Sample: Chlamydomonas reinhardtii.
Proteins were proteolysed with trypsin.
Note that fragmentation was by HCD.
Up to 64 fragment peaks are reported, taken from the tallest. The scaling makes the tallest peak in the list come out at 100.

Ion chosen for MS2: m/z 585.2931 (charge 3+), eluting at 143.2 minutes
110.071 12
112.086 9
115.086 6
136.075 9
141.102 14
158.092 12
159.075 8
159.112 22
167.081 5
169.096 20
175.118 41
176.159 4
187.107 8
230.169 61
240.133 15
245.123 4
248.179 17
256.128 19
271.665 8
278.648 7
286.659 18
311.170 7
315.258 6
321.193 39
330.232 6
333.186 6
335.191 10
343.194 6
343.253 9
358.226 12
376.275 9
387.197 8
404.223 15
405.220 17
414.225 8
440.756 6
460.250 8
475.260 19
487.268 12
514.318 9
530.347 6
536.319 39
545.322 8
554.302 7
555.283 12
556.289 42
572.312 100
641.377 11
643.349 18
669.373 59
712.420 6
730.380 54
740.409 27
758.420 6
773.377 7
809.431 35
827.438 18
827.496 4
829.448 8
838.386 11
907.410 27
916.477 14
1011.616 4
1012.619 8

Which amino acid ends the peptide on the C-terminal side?
Arginine, R.

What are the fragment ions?
175.118: y1 +R | 333.186: y3 +AS | 404.223: y4 +A | 475.260: y5 +A | 572.312: y6 +P | 286.659: y6^2 | 643.349: y7 +A | 730.380: y8 +S | 829.448: y9 +V | 916.477: y10 +S | 358.226: b1 +[TMT6plex]-Q | 487.268: b2 +E | 838.386: b5 +S[Phospho]LA | 158.092: y1-NH3 | 245.123: y2-NH3 | 387.197: y4-NH3 | 554.302: y6-H2O | 555.283: y6-NH3 | 556.289: b3-H3PO4 | 669.373: b4-H3PO4 | 740.409: b5-H3PO4 | 827.438: b6-H3PO4 | 907.410: b6-H2O | 330.232: a1 | 141.102: int(AP-CO) | 159.075: int(AS) | 159.112: int(SV-CO) | 169.096: int(AP) | 187.107: int(SV) | 240.133: int(APA) | 256.128: int(SAP) | 311.170: int(APAA) | 112.086: Imm-R-NH3 | 230.169: whole tag

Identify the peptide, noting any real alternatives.
[TMT6plex]-QES[Phospho]LASVSAPAAASR
Certainty: 0.99

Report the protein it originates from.
Uncharacterized protein (CHLRE_16g682850v5, A0A2K3CUY1), residues 531 to 545.

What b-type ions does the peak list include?
b1, b2 and b5.